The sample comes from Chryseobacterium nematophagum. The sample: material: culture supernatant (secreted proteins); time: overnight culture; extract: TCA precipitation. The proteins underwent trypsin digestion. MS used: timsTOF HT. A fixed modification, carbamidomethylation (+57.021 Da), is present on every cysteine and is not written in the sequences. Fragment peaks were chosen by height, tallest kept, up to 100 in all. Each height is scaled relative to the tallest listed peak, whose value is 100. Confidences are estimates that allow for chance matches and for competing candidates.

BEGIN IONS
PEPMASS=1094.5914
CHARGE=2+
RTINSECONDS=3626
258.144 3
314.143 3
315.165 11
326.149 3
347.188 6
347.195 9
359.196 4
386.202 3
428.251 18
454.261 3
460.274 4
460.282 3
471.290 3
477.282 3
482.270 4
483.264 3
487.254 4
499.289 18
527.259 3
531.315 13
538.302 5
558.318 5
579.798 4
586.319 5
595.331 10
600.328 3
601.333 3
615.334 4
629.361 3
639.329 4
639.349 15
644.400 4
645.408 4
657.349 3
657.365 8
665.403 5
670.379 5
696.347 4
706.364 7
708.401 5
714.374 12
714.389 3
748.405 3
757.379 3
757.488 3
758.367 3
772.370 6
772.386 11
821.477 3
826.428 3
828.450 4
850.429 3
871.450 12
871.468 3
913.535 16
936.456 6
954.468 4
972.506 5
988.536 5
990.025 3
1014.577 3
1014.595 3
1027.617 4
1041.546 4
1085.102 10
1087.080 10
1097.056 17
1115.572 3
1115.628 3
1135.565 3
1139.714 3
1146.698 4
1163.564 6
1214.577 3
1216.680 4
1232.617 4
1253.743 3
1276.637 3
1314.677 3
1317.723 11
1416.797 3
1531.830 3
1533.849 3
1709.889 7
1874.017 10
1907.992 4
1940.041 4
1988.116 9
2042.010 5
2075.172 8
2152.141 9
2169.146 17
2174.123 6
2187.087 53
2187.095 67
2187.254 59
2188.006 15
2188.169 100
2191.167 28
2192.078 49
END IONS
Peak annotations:
347.20: y3 +AEK
460.27: y4 +L
531.32: y5 +A
644.40: y6 +L
757.49: y7 +L
1014.58: y9 +QE
1115.63: y10 +T
558.32: y10^2
1216.68: y11 +T
1317.72: y12 +T
1416.80: y13 +V
1531.83: y14 +D
1874.02: y18
315.17: b3 +SNL
428.25: b4 +I
499.29: b5 +A
586.32: b6 +S
657.35: b7 +A
772.39: b8 +D
871.45: b9 +V
972.51: b10 +T
258.14: y2-H2O
600.33: y11-NH3^2
482.27: b5-NH3
639.35: b7-H2O
471.29: a5
629.36: a7
2188.17: precursor
Candidate sequences:
1) SNLIASADVTTTQELLALAEK	0.99
Calculated monoisotopic mass: 2187.1634 Da | Explained intensity: 32% | Taxon: Chryseobacterium nematophagum | Order taken from the database: S1-L3, Q13-E14, A19-K21
Probably mixed in: LVMQYATENIIPVTLELGGK (2+), giving b6 706.36, y9 913.54, b8 936.46, y12 1253.74